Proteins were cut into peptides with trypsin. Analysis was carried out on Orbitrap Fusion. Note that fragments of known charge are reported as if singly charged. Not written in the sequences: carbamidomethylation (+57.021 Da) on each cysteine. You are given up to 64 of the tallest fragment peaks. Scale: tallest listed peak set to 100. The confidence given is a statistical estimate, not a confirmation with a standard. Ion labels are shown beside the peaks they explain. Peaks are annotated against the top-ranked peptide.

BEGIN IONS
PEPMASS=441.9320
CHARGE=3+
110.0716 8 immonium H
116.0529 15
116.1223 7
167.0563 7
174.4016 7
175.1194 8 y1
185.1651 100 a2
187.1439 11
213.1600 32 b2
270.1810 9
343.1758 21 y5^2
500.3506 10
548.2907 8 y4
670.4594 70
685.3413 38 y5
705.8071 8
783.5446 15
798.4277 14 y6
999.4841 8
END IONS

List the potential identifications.
VLVTLLHEMIR
Est. probability: 0.99

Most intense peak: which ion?
That peak, m/z 185.1651, is a2: the first 2 residues (VL), charge 1+, minus CO.

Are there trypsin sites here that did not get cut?
Zero missed sites.

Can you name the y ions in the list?
y1, y4, y5 and y6.